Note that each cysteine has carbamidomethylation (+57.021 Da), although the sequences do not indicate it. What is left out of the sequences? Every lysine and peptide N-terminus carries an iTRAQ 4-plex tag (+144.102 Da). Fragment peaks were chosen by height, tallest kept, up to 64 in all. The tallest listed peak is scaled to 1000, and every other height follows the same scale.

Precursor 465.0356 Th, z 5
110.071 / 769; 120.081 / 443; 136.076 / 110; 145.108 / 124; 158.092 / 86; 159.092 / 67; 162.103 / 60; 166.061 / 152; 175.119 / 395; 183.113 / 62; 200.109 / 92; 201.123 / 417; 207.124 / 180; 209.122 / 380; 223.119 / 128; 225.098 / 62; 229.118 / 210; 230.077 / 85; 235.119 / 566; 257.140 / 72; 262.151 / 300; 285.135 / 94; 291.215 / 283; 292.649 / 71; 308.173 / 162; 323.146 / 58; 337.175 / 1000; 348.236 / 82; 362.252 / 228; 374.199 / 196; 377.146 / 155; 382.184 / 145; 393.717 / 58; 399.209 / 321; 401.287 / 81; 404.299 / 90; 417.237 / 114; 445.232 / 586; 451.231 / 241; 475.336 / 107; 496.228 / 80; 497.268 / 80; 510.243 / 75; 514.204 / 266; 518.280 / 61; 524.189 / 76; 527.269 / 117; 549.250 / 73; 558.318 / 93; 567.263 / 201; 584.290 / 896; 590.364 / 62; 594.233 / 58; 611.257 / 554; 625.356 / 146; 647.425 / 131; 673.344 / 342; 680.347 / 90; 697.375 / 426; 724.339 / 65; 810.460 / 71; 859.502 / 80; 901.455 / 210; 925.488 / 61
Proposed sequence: YHIDLDPHFNDILGQHSR (prob. 0.99)
Calculated monoisotopic mass: 2320.1471 Da
Mass error: -2.3 ppm
Matched intensity: 81%
Precursor neutral mass: 2320.142 Da
Order not shown by the fragments: P7-N10
Ions assigned: 175.12 is y1+, 262.15 is y2+, 399.21 is y3+, 200.11 is y3++, 527.27 is y4+, 584.29 is y5+, 292.65 is y5++, 697.38 is y6+, 810.46 is y7+, 925.49 is y8+, 308.17 is b1+, 445.23 is b2+, 223.12 is b2++, 558.32 is b3+, 673.34 is b4+, 337.18 is b4++, 393.72 is b5++, 901.46 is b6+, 451.23 is b6++, 158.09 is y1-NH3+, 382.18 is y3-NH3+, 510.24 is y4-NH3+, 567.26 is y5-NH3+, 680.35 is y6-NH3+, 417.24 is a2+, 201.12 is int ID-CO, 207.12 is int PH-CO, 225.10 is int HS, 229.12 is int ID, 230.08 is int ND, 235.12 is int PH, 257.14 is int HF-CO, 285.14 is int HF, 323.15 is int GQH, 377.15 is int FND, 496.23 is int PHFN, 514.20 is int HFND, 611.26 is int PHFND, 724.34 is int PHFNDI, 110.07 is imm H, 120.08 is imm F, 136.08 is imm Y, 145.11 is cleaved tag

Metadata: Species sampled: Mus musculus. Experimental condition: material: sperm; itraq mix: Cmtm4 knockout and wild type. The proteins were cleaved with trypsin. Instrument for these spectra: Q Exactive.